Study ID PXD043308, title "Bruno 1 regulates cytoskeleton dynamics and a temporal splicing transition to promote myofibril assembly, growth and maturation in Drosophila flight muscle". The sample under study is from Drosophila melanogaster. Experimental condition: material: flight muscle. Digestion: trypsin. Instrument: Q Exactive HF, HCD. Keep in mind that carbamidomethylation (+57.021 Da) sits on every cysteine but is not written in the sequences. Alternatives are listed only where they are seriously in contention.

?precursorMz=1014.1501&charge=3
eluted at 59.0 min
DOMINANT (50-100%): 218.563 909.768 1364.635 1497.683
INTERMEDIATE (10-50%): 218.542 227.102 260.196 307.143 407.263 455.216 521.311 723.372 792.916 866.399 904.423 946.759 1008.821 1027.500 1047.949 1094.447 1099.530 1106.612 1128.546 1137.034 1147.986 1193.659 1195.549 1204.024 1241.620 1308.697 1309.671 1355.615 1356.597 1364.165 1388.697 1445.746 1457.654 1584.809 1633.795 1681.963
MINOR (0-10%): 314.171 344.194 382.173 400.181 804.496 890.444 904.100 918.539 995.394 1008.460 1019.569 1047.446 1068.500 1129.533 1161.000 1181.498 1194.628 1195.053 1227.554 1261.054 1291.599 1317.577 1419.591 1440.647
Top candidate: AIEPELDHCNEVSTHDSSTNGLINFIK (prob. 0.99)
Modifications: only the fixed ones
Mass error: +1.3 ppm
Bond coverage: 15 of 26
Precursor neutral mass: 3039.428 Da
Labelled peaks: 260.196 (y2+); 314.171 (b3+); 407.263 (y3+); 455.216 (int. PELD); 521.311 (y4+); 723.372 (y13++); 804.496 (y7+); 918.539 (y8+); 1008.460 (prec-NH3+++); 1019.569 (y9+); 1047.446 (b9-H2O+); 1068.500 (y19++); 1106.612 (y10+); 1137.034 (y20++); 1193.659 (y11+); 1204.024 (b22++); 1308.697 (y12+); 1317.577 (b24++); 1355.615 (y24-NH3++); 1364.165 (y24++); 1445.746 (y13+); 1633.795 (y15+)